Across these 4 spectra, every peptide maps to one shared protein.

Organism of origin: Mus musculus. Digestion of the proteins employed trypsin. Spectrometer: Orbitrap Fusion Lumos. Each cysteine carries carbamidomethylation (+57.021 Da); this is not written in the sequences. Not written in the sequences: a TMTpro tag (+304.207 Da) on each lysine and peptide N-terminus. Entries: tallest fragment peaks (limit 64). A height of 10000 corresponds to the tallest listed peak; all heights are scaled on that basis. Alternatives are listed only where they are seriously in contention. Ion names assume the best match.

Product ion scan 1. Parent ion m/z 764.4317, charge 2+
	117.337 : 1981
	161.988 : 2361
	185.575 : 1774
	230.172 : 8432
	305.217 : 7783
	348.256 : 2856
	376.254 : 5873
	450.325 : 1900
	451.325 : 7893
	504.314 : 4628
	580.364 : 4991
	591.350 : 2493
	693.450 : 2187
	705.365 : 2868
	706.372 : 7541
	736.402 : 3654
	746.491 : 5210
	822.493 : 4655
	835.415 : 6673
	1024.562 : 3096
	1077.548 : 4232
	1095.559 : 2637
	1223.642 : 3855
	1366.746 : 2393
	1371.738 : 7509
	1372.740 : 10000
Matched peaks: 451.325 [y1], 580.364 [y2], 693.450 [y3], 822.493 [y4], 1024.562 [y6], 376.254 [b1], 504.314 [b2], 591.350 [b3], 706.372 [b4], 835.415 [b5], 1077.548 [b7], 348.256 [a1], 305.217 [whole tag]
Assignment: AQSDELEK (99%)

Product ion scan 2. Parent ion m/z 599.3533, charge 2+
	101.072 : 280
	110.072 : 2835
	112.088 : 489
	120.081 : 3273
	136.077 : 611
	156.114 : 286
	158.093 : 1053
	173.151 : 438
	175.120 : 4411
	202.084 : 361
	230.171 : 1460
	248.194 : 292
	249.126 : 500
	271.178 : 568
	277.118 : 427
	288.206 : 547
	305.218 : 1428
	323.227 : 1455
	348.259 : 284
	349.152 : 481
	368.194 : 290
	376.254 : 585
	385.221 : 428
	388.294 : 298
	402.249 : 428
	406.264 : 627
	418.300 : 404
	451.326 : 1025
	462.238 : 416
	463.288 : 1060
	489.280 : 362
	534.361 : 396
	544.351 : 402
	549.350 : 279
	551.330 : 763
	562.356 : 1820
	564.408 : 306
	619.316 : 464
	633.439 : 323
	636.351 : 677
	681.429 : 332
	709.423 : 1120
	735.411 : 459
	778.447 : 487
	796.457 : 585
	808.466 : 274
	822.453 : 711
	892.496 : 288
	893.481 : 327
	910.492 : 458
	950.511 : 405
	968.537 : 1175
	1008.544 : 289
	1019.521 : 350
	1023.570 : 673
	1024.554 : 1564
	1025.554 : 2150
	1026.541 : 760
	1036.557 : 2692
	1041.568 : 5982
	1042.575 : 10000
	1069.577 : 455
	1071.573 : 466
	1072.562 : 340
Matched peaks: 175.120 [y1], 288.206 [y2], 402.249 [y3], 489.280 [y4], 636.351 [y5], 735.411 [y6], 822.453 [y7], 376.254 [b1], 463.288 [b2], 562.356 [b3], 709.423 [b4], 796.457 [b5], 910.492 [b6], 158.093 [y1-NH3], 271.178 [y2-NH3], 385.221 [y3-NH3], 619.316 [y5-NH3], 544.351 [b3-H2O], 778.447 [b5-H2O], 892.496 [b6-H2O], 893.481 [b6-NH3], 348.259 [a1], 534.361 [a3], 681.429 [a4], 349.152 [internal-FSN], 462.238 [internal-FSNL], 112.088 [imm R-NH3], 120.081 [imm F], 305.218 [whole tag]
Assignment: ASVFSNLR (99%)

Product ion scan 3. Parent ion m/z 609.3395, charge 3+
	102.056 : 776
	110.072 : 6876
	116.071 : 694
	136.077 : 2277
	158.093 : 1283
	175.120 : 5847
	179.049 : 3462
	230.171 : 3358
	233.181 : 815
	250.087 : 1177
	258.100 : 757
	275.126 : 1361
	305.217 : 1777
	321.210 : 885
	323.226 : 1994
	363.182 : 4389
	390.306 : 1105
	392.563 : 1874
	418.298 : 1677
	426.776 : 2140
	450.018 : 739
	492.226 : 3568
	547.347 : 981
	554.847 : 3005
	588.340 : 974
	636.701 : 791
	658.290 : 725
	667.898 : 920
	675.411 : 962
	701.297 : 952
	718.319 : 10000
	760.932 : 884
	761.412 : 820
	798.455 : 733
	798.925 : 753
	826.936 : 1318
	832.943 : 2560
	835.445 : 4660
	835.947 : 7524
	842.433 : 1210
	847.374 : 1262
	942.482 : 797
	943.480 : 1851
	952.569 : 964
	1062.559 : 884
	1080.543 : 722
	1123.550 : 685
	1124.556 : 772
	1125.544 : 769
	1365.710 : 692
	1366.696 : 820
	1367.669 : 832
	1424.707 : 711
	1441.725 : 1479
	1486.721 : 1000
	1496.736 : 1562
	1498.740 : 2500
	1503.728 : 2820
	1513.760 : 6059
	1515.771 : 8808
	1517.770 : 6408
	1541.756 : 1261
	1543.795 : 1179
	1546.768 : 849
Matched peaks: 175.120 [y1], 363.182 [y3], 492.226 [y4], 718.319 [y6], 847.374 [y7], 418.298 [b1], 547.347 [b2], 554.847 [b4++], 667.898 [b6++], 760.932 [b8++], 158.093 [y1-NH3], 701.297 [y6-NH3], 390.306 [a1], 102.056 [imm E], 305.217 [whole tag]
Assignment: LEKEPEEGMR (99%)

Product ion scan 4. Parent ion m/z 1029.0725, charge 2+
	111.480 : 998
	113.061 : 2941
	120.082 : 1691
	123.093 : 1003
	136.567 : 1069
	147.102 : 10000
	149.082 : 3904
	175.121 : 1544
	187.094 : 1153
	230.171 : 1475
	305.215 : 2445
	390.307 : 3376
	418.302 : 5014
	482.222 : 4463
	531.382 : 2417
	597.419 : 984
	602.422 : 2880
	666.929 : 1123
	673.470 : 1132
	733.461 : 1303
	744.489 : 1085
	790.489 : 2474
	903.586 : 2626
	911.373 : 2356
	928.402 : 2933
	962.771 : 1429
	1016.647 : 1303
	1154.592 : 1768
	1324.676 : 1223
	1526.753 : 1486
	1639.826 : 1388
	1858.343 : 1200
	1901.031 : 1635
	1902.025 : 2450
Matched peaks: 175.121 [y1], 482.222 [y3], 928.402 [y7], 1324.676 [y11], 1526.753 [y13], 1639.826 [y14], 418.302 [b1], 531.382 [b2], 602.422 [b3], 733.461 [b4], 790.489 [b5], 1016.647 [b7], 911.373 [y7-NH3], 390.307 [a1], 120.082 [imm F], 305.215 [whole tag]
Assignment: IIAMGLLLPFSDCFR (99%)

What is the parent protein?
Formin-2 (Fmn2, Q9JL04).